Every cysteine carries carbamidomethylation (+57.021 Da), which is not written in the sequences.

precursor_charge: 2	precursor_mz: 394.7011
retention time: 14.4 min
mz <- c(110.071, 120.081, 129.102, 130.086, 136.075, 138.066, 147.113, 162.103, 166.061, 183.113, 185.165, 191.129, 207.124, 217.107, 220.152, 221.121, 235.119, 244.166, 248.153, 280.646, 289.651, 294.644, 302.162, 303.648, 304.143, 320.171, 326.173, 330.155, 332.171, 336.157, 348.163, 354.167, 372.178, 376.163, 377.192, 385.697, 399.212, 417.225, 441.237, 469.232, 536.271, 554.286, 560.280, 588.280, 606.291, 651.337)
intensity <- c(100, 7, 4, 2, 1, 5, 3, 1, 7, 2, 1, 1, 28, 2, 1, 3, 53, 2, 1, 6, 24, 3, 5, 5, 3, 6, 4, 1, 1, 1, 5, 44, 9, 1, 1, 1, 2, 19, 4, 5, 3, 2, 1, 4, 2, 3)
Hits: {"HPHAGNR": "70%"}
Assigned peaks: {"y4+": 417.225, "y5+ +H": 554.286, "y6+ +P": 651.337, "y6++": 326.173, "b2+ +HP": 235.119, "b3+ +H": 372.178, "y4-H2O+": 399.212, "b2-H2O+": 217.107, "b3-H2O+": 354.167, "a2+": 207.124, "parent-H2O++": 385.697, "Imm-H": 110.071}

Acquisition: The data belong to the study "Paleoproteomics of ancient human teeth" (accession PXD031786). Taxonomy: Homo sapiens. Sample conditions: material: ancient tooth. Cleaved with trypsin. Mass spectrometer used: Orbitrap Exploris 480.